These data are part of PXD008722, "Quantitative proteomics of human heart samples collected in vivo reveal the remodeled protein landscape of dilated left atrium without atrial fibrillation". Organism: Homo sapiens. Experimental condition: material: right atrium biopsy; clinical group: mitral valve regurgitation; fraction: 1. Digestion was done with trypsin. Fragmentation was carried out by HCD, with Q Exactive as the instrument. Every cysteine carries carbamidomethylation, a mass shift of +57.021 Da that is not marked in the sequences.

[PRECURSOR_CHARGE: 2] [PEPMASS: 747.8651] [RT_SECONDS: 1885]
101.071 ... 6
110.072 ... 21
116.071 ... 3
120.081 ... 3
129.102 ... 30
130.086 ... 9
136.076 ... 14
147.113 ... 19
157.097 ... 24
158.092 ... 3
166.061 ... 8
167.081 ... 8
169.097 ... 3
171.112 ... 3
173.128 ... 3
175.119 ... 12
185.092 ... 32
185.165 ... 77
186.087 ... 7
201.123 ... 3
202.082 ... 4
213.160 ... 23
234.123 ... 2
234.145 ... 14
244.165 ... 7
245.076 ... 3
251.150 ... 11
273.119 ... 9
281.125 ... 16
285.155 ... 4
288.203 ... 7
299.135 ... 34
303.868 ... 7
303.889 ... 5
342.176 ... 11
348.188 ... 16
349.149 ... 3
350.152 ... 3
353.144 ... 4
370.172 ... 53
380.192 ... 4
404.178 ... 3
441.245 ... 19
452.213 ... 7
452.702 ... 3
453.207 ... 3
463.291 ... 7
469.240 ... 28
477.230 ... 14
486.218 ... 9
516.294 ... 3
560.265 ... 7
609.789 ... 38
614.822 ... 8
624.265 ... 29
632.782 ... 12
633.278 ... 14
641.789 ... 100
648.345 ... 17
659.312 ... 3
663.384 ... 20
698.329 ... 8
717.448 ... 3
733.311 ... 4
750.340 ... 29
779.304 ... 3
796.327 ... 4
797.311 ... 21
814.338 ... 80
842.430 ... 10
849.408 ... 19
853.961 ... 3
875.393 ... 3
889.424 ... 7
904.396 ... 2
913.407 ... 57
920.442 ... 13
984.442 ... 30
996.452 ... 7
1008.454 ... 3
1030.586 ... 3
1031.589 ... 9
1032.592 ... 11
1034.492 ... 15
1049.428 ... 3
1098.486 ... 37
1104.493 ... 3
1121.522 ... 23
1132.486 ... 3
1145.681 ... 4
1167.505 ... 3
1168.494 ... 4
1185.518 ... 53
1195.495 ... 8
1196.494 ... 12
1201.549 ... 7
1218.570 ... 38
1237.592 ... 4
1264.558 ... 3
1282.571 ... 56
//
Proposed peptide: VLPSNAVW[Trp->Kynurenin]M[Oxidation]ENSK (confidence 90%)
Elemental formula: C64H103N17O22S | Calculated monoisotopic mass: 1493.7184 Da | Backbone bonds with an ion: 12 of 12 | Observed mass: 1493.716 Da
Peak assignments:
147.113,y1+
234.145,y2+
348.188,y3+
477.230,y4+
624.265,y5+
814.338,y6+
913.407,y7+
984.442,y8+
1098.486,y9+
1185.518,y10+
1282.571,y11+
641.789,y11++
698.329,y12++
213.160,b2+
129.102,y1-H2O+
130.086,y1-NH3+
560.265,y5-CH4SO+
750.340,y6-CH4SO+
796.327,y6-H2O+
797.311,y6-NH3+
849.408,y7-CH4SO+
920.442,y8-CH4SO+
1034.492,y9-CH4SO+
1121.522,y10-CH4SO+
1167.505,y10-H2O+
1168.494,y10-NH3+
1218.570,y11-CH4SO+
1264.558,y11-H2O+
609.789,y11-CH4SO++
632.782,y11-H2O++
633.278,y11-NH3++
663.384,b7-H2O+
185.165,a2+
157.097,PS-CO internal
158.092,NA-CO internal
167.081,PS-H2O internal
171.112,AV internal
185.092,PS internal
186.087,NA internal
202.082,SN internal
273.119,SNA internal
281.125,PSN-H2O internal
285.155,NAV internal
299.135,PSN internal
370.172,PSNA internal
469.240,PSNAV internal
659.312,PSNAVW[Trp->Kynurenin] internal